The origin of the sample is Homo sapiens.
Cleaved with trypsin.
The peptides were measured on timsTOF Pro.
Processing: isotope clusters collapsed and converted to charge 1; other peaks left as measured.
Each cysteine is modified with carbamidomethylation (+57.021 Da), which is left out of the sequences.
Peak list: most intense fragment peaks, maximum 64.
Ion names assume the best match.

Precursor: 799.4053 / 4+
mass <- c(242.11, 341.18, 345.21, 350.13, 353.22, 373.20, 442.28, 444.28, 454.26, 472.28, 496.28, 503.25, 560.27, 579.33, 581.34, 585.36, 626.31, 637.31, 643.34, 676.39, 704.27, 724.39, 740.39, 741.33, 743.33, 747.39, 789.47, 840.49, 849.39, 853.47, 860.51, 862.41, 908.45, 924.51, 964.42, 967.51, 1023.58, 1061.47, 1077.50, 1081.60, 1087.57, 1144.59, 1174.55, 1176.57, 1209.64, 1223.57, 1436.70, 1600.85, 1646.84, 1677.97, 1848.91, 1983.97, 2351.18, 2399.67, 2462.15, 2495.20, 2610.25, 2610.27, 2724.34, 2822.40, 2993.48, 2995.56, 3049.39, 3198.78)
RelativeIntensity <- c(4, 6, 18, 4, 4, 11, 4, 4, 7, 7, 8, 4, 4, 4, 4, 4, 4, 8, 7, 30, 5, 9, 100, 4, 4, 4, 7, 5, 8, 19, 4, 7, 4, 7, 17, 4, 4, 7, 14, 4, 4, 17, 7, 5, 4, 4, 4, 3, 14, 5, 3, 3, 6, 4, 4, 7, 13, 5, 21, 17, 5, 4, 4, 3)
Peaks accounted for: [(242.11, "b3-H2O"), (345.21, "a4"), (373.20, "b4"), (442.28, "y4-CH4SO"), (444.28, "a5"), (454.26, "b5-H2O"), (472.28, "b5"), (503.25, "int(PIYE)"), (560.27, "int(PIYEG)"), (579.33, "y5-CH4SO"), (585.36, "b6"), (626.31, "y5-NH3"), (637.31, "y11++"), (643.34, "y5"), (676.39, "y6-CH4SO"), (740.39, "y6"), (789.47, "y7-CH4SO"), (853.47, "y7"), (860.51, "y8-CH4SO"), (908.45, "y25+++"), (924.51, "y8"), (1023.58, "y9-CH4SO"), (1087.57, "y9"), (1144.59, "y10"), (1209.64, "y11-CH4SO"), (1436.70, "y12"), (1646.84, "y14"), (2351.18, "y21"), (2495.20, "y23"), (2610.25, "y24"), (2822.40, "y26")]
Peptide candidates: {"TTGIVLDSGD[-18.0106]GVTHNVPIYEGYALPHAIM[+15.9949]R": 0.15, "TTGIVLDS[-18.0106]GDGVTHNVPIYEGYALPHAIM[+15.9949]R": 0.10, "TTGIVLD[-18.0106]SGDGVTHNVPIYEGYALPHAIM[+15.9949]R": 0.05, "TTGIVLDSGDGVT[-18.0106]HNVPIYEGYALPHAIM[+15.9949]R": 0.05}
The peaks do not settle the modification site.